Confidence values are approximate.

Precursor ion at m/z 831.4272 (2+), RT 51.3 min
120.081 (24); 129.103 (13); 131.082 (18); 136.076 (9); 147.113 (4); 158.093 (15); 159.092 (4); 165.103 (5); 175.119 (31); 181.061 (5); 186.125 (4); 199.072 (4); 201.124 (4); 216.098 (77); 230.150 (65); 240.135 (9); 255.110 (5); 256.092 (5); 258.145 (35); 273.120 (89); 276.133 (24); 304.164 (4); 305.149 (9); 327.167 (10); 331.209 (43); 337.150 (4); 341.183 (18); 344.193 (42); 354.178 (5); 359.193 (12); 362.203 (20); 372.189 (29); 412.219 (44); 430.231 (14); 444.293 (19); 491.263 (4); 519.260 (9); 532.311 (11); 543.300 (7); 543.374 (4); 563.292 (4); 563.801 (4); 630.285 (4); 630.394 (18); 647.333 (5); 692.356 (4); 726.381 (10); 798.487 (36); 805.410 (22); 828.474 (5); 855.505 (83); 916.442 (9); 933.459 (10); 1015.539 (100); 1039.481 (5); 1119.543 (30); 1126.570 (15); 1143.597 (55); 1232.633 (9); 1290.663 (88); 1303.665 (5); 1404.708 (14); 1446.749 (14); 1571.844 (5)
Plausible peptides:
1) [Carbamidomethyl]-TVTALWQSADAVSQK (0.70)
2) something unlisted (0.30)
Precursor neutral mass: 1660.840 Da
Annotated peaks: 129.10 is y1-18 | 131.08 is a1 | 147.11 is y1 | 159.09 is immonium W | 230.15 is a2 | 240.14 is b2-18 | 258.15 is b2 | 341.18 is b3-18 | 344.19 is y3-18 | 359.19 is b3 | 362.20 is y3 | 412.22 is b4-18 | 430.23 is b4 | 532.31 is y5 | 647.33 is y6 | 805.41 is y8 | 916.44 is y9-17 | 933.46 is y9 | 1015.54 is b9 | 1119.54 is y10 | 1232.63 is y11 | 1303.67 is y12 | 1404.71 is y13

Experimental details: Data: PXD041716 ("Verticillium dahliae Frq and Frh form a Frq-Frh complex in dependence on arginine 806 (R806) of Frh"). The sample was taken from Verticillium dahliae JR2. Proteins were proteolysed with trypsin. Fragmentation: HCD; instrument: Q Exactive HF.